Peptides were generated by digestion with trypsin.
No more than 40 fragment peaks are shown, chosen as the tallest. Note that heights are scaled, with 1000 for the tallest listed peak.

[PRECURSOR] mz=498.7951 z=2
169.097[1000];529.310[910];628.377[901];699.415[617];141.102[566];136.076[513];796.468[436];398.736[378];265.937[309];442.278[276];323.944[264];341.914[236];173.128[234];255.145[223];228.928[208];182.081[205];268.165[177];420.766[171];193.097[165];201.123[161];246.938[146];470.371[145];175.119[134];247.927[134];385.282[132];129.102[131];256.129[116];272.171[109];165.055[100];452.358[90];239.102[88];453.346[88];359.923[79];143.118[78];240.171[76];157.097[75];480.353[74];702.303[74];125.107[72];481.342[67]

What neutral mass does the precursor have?
Result 995.576 Da; calc: (m/z − 1.00728) × 2.

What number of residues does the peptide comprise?
Its length is 10 residues.

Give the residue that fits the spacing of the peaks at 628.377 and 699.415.
Peak-to-peak difference 71.038; matches alanine (A), residue mass 71.037.

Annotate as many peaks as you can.
141.102 int(PA-CO)
169.097 int(PA)
173.128 a2
175.119 y1
201.123 b2
255.145 y2-NH3
256.129 int(SPA)
268.165 int(PAV)
272.171 y2
398.736 y8++
442.278 y4
529.310 y5
628.377 y6
699.415 y7
796.468 y8

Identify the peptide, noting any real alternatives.
LSPAVSGLPR (99%)

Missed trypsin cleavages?
Count: 0.

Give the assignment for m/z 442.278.
m/z 442.278 is assigned as y4, that is, the last 4 residues (GLPR), charge 1+.